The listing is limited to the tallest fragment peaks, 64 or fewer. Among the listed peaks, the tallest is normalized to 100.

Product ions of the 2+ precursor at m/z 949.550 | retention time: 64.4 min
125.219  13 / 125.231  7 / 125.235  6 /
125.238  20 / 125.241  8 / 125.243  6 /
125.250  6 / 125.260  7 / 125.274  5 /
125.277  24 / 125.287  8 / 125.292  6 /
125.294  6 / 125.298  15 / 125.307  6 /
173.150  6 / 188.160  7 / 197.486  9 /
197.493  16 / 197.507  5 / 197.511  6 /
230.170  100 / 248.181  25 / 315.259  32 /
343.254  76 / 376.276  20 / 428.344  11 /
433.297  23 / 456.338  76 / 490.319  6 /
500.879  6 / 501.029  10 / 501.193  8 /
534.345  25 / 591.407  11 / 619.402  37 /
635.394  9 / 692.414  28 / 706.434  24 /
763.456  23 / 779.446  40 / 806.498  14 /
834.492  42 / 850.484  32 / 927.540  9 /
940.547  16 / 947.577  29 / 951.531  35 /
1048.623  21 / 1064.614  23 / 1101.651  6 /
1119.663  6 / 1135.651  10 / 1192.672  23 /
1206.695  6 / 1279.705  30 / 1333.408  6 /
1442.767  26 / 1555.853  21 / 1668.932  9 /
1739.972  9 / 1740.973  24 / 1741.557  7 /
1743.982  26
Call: (+229.16)-LLYSGALTASGTTGK(+229.16) [almost certain]
Molecular formula: C79[13C]8H146N18[15N]2O26
Matched intensity: 72%
Cleavages seen: 14 of 14
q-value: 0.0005
Measured neutral mass: 1897.085 Da
Residues whose order the peaks leave open: none
Interpreted peaks: 230.170 cleaved tag, 343.254 b1, 456.338 b2, 834.492 b6, 779.446 y6, 619.402 b3, 951.531 y8, 315.259 a1, 850.484 y7, 1279.705 y12, 947.577 b7, 692.414 y5, 1442.767 y13, 534.345 y3, 706.434 b4, 763.456 b5, 433.297 y2, 1064.614 y9, 1192.672 y11, 1048.623 b8, 1555.853 y14, 376.276 y1, 940.547 precursor-18^2, 806.498 a6, 591.407 a3, 428.344 a2, 1135.651 y10, 635.394 y4, 1101.651 b9-18, 1206.695 b10, 1119.663 b9

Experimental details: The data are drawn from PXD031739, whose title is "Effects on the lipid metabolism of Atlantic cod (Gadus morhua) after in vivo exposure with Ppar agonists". The specimen is from Gadus morhua. Sample details: material: liver. Digestion of the proteins employed trypsin. The instrument was Q Exactive, and the fragmentation method was HCD.